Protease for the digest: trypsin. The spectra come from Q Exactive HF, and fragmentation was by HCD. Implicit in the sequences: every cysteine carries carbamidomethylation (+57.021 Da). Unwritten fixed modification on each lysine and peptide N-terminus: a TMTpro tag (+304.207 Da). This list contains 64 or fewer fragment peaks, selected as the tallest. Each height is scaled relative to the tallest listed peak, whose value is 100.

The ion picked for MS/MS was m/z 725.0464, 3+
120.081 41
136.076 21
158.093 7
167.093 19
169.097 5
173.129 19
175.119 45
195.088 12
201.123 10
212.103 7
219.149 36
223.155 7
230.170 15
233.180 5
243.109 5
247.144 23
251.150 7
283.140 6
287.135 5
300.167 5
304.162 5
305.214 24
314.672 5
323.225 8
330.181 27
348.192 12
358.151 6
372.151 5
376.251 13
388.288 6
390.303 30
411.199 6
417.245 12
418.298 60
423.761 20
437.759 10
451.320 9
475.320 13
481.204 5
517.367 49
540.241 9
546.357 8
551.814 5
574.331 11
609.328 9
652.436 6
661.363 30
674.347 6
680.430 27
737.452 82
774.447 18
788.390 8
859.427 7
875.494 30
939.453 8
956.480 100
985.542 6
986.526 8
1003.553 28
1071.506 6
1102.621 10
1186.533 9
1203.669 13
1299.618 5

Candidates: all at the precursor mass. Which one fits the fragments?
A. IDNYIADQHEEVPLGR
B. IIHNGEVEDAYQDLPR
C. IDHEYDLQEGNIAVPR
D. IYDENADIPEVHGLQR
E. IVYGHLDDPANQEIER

E

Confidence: 99%
Ion assignments:
imm(Y) 136.08
y1-NH3 158.09
GH-CO internal 167.09
PA internal 169.10
y1 175.12
GH internal 195.09
HL-CO internal 223.16
NQ internal 243.11
HL internal 251.15
PAN internal 283.14
y2-NH3 287.14
y2 304.16
whole tag 305.21
YGH internal 358.15
NQE internal 372.15
a1 390.30
PANQ internal 411.20
y3 417.25
b1 418.30
b5²⁺ 437.76
HLDD internal 481.20
b2 517.37
PANQE internal 540.24
b7²⁺ 551.81
b8²⁺ 609.33
a3 652.44
y5 674.35
b3 680.43
b4 737.45
y6 788.39
y7 859.43
y8-NH3 939.45
y8 956.48
y9 1071.51
b7 1102.62
y10 1186.53
y11 1299.62